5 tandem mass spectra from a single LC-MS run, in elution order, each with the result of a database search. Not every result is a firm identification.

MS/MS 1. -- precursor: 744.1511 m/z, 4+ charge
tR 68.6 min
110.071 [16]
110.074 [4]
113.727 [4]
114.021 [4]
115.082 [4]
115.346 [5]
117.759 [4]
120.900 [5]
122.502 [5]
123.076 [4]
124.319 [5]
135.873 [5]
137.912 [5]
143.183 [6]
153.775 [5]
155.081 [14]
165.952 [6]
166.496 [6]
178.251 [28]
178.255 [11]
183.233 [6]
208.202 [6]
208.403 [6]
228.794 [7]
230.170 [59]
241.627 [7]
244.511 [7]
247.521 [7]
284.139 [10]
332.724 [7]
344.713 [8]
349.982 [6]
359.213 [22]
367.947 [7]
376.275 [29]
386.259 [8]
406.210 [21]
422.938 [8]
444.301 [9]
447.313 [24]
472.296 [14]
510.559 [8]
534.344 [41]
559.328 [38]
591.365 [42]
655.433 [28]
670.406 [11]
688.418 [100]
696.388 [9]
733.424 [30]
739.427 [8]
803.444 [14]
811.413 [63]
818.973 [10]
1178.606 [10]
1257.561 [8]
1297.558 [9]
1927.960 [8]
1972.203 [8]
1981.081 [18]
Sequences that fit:
#1 (+229.16)-EISHDPSLK(+229.16)PWTASYDPGSAK(+229.16) [0.99]
Peak labels: 376.275 y1, 447.313 y2, 534.344 y3, 591.365 y4, 688.418 y5, 344.713 y5^2+, 803.444 y6, 359.213 b1, 472.296 b2, 559.328 b3, 696.388 b4, 811.413 b5, 406.210 b5^2+, 733.424 b9^2+, 670.406 y5-18, 444.301 a2, 155.081 internal PG, 284.139 internal PW, 655.433 internal PSLK(+229.16), 110.071 immonium H, 230.170 intact tag

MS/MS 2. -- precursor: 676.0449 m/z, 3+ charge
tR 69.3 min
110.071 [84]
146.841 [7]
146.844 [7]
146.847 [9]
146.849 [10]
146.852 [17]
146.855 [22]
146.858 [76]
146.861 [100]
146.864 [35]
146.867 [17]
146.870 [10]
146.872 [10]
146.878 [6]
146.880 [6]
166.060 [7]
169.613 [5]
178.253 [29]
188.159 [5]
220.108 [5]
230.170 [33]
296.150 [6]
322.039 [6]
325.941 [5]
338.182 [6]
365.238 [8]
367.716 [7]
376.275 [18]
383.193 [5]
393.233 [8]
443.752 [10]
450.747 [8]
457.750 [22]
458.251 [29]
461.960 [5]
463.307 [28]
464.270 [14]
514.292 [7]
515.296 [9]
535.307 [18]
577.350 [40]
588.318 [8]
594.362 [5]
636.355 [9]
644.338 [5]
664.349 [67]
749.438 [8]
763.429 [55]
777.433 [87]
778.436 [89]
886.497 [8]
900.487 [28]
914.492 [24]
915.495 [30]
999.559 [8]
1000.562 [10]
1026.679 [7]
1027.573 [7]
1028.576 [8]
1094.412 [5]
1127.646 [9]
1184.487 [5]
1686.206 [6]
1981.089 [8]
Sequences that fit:
#1 (+229.16)-YAAELHLVHWNSK(+229.16) [0.99]
Peak labels: 376.275 y1, 463.307 y2, 577.350 y3, 763.429 y4, 900.487 y5, 450.747 y5^2+, 999.559 y6, 393.233 b1, 464.270 b2, 535.307 b3, 664.349 b4, 777.433 b5, 914.492 b6, 457.750 b6^2+, 1027.573 b7, 514.292 b7^2+, 365.238 a1, 636.355 a4, 749.438 a5, 886.497 a6, 110.071 immonium H, 230.170 intact tag, 1000.562 y6 M+1, 1028.576 b7 M+1

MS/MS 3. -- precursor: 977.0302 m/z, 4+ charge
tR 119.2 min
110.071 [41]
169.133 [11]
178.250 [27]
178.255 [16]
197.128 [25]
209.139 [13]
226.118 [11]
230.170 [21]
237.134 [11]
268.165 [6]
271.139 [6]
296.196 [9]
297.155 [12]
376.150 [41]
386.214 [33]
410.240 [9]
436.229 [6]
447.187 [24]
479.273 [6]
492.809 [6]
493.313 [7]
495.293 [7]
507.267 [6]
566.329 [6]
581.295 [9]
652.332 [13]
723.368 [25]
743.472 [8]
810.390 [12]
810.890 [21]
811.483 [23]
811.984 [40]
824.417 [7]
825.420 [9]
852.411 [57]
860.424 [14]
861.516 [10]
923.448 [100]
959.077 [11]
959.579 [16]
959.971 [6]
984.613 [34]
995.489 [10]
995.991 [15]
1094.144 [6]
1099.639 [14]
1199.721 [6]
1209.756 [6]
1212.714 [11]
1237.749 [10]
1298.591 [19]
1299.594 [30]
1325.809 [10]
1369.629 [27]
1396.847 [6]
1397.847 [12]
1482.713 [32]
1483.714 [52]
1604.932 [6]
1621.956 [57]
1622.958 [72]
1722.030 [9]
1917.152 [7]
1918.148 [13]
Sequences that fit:
#1 (+229.16)-MGYAAEAPYDAIHVGAAAPVVPQALIDQLK(+229.16)PGGR [0.99]
Peak labels: 386.214 y4, 743.472 y5, 984.613 y7, 492.809 y7^2+, 1099.639 y8, 1212.714 y9, 1325.809 y10, 1396.847 y11, 1621.956 y13, 811.483 y13^2+, 1917.152 y16, 959.077 y16^2+, 1094.144 y20^2+, 581.295 b3, 652.332 b4, 723.368 b5, 852.411 b6, 923.448 b7, 1298.591 b10, 1369.629 b11, 1482.713 b12, 810.390 b13^2+, 1604.932 y13-17, 824.417 a6, 169.133 internal PV-28, 197.128 internal PV, 209.139 internal HV-28, 226.118 internal PQ, 237.134 internal HV, 268.165 internal APV, 271.139 internal GAAA, 296.196 internal PVV, 297.155 internal PQA, 376.150 internal PYD, 410.240 internal PQAL, 447.187 internal APYD, 110.071 immonium H, 230.170 intact tag, 810.890 b13^2+ M+1, 811.984 y13^2+ M+1, 959.579 y16^2+ M+1, 1483.714 b12 M+1, 1622.958 y13 M+1, 1918.148 y16 M+1

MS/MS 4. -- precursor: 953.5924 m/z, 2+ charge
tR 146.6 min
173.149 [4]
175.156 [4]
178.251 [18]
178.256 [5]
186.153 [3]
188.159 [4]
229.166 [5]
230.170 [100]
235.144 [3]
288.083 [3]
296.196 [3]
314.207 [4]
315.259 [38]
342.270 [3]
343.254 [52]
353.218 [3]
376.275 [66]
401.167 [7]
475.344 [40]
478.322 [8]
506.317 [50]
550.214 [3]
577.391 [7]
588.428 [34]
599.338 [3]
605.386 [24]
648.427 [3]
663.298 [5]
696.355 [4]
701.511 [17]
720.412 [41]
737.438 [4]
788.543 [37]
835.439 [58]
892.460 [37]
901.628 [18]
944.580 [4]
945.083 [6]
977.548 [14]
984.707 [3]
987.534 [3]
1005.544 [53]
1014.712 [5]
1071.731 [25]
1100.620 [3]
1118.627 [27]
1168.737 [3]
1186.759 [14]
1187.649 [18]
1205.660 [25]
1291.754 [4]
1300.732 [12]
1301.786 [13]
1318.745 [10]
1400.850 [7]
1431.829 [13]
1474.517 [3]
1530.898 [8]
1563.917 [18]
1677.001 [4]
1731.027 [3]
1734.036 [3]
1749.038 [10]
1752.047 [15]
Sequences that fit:
#1 (+229.16)-IYVDDGLISLLVK(+229.16) [0.90]
Peak labels: 376.275 y1, 475.344 y2, 588.428 y3, 701.511 y4, 788.543 y5, 901.628 y6, 1014.712 y7, 1071.731 y8, 1186.759 y9, 1301.786 y10, 1400.850 y11, 1563.917 y12, 343.254 b1, 506.317 b2, 605.386 b3, 720.412 b4, 835.439 b5, 892.460 b6, 1005.544 b7, 1118.627 b8, 1205.660 b9, 1318.745 b10, 1431.829 b11, 1530.898 b12, 987.534 b7-18, 1100.620 b8-18, 1187.649 b9-18, 1300.732 b10-18, 315.259 a1, 478.322 a2, 577.391 a3, 977.548 a7, 944.580 parent-18^2+, 288.083 internal DDG, 296.196 internal LIS-18, 314.207 internal LIS, 401.167 internal DDGL, 230.170 intact tag, 945.083 parent-18^2+ M+1

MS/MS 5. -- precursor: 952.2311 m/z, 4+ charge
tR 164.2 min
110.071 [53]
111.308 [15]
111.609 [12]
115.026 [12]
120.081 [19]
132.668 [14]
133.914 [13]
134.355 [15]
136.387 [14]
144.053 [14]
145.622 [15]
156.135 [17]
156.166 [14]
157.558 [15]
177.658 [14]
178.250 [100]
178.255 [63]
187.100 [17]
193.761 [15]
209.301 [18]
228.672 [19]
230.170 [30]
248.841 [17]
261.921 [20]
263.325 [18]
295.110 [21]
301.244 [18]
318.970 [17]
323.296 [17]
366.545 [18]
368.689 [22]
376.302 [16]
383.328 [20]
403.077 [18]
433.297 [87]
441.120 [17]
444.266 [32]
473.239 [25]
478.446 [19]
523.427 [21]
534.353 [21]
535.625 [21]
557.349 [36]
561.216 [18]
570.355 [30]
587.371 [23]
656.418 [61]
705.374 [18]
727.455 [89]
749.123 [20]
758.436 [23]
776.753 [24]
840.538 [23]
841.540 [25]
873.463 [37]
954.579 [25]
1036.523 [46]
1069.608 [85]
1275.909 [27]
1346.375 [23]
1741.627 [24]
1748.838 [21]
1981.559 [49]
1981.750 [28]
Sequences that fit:
#1 (+229.16)-VDIVAINDPFIDLHYMVYM(+15.99)FQYDSTHGK(+229.16) [0.55]
#2 (+229.16)-VDIVAINDPFIDLHYM(+15.99)VYMFQYDSTHGK(+229.16) [0.35]
Peak labels (top candidate): 433.297 y2, 570.355 y3, 758.436 y5, 873.463 y6, 1036.523 y7, 444.266 b2, 557.349 b3, 656.418 b4, 727.455 b5, 840.538 b6, 954.579 b7, 1069.608 b8, 301.244 a1, 473.239 internal DPFI, 110.071 immonium H, 120.081 immonium F, 230.170 intact tag, 841.540 b6 M+1

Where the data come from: Species in the dataset: Homo sapiens and Bos taurus. Conditions of this sample: material: eye lens; extract: tryptic peptides, high-pH reversed-phase fraction; fraction: 4. The digestion used trypsin. Acquisition details: instrument Orbitrap Fusion Lumos, fragmentation HCD.